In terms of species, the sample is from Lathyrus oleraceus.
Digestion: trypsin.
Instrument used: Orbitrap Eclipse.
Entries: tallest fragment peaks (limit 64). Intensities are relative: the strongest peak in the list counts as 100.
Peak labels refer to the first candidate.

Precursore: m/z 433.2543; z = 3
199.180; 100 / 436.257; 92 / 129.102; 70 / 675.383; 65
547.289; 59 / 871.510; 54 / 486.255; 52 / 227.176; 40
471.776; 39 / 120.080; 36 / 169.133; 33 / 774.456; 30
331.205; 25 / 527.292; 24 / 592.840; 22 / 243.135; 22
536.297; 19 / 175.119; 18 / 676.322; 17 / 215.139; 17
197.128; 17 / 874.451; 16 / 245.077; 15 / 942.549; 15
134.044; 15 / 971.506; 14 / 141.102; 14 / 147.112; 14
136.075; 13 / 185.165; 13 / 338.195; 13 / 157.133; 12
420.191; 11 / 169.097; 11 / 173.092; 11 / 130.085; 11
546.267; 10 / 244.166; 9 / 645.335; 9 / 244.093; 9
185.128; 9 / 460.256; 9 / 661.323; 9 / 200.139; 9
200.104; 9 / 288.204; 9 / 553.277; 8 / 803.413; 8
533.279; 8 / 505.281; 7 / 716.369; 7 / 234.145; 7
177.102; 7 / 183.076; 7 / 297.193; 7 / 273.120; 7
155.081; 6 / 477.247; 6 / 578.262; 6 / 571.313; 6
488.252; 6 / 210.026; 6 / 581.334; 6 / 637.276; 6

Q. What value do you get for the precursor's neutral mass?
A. 1296.741 Da, where the mass equals 3 times (m/z − 1.00728).

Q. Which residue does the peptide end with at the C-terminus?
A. Residue: arginine (R).

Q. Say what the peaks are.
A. 199.180 a2; 436.257 y8++; 675.383 y6; 547.289 y5; 871.510 y8; 227.176 b2; 471.776 y9++; 169.133 int. PV-CO; 774.456 y7; 527.292 y10-H2O++; 592.840 y11++; 243.135 int. LE; 536.297 y10++; 175.119 y1; 215.139 int. LE-CO; 197.128 int. PV; 942.549 y9; 141.102 int. AP-CO; 338.195 y6++; 169.097 int. AP; 460.256 y4

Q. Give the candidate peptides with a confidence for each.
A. ILEAPVKSEGVR
Reliability: 0.99